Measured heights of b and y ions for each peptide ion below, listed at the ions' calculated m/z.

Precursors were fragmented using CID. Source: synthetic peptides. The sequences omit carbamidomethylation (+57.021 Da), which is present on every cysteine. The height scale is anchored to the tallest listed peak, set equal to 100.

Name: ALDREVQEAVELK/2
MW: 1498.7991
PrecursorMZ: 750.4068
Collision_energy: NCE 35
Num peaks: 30
260.20 18 y2
300.16 3 b3
344.70 1 y6++
389.24 9 y3
406.72 3 b7++
408.73 2 y7++
456.26 3 b4
458.26 1 y8++
471.24 9 b8++
488.31 7 y4
506.76 33 b9++
556.29 14 b10++
559.34 18 y5
585.30 7 b5
600.83 42 y10++
620.81 12 b11++
658.35 3 y11++
677.35 2 b12++
684.37 15 b6
688.39 7 y6
714.89 2 y12++
812.43 17 b7
816.45 4 y7
915.51 6 y8
941.47 36 b8
1012.51 37 b9
1044.56 5 y9
1111.57 44 b10
1240.62 100 b11
1353.70 35 b12

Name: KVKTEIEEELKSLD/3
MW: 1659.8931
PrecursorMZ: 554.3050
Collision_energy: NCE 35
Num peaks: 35
228.17 5 b2
247.13 6 y2
288.17 1 y5++
293.68 1 b5++
334.16 7 y3
350.22 10 b6++
352.69 2 y6++
356.27 5 b3
414.74 27 b7++
417.22 4 y7++
457.31 2 b4
462.26 56 y4
479.27 31 b8++
481.74 7 y8++
538.28 6 y9++
543.79 23 b9++
575.34 65 y5
586.36 19 b5
600.33 32 b10++
653.32 3 y11++
664.38 55 b11++
699.44 47 b6
704.38 54 y6
707.89 41 b12++
717.37 20 y12++
764.44 84 b13++
766.91 100 y13++
828.48 23 b7
833.43 66 y7
957.53 5 b8
962.47 19 y8
1075.55 2 y9
1086.57 3 b9
1199.65 9 b10
1305.64 1 y11

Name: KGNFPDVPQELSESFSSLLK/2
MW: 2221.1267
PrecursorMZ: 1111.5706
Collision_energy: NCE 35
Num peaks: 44
373.28 1 y3
447.24 5 b4
460.31 2 y4
544.29 1 b5
547.34 4 y5
555.81 1 y10++
613.31 5 b11++
656.83 1 b12++
659.31 26 b6
684.36 3 y12++
694.41 3 y6
732.88 2 y13++
758.38 44 b7
764.87 3 b14++
781.45 11 y7
782.42 5 y14++
838.40 3 b15++
839.93 1 y15++
855.44 2 b8
881.92 2 b16++
888.46 7 y16++
910.49 4 y8
925.43 2 b17++
961.99 6 y17++
981.98 3 b18++
983.49 4 b9
997.52 13 y9
1038.52 9 b19++
1047.52 12 y19++
1225.62 9 b11
1239.65 6 y11
1312.65 3 b12
1367.71 3 y12
1441.70 10 b13
1464.76 100 y13
1528.73 3 b14
1563.83 36 y14
1675.80 4 b15
1678.85 3 y15
1762.83 2 b16
1775.91 30 y16
1849.86 2 b17
1922.97 3 y17
1962.94 5 b18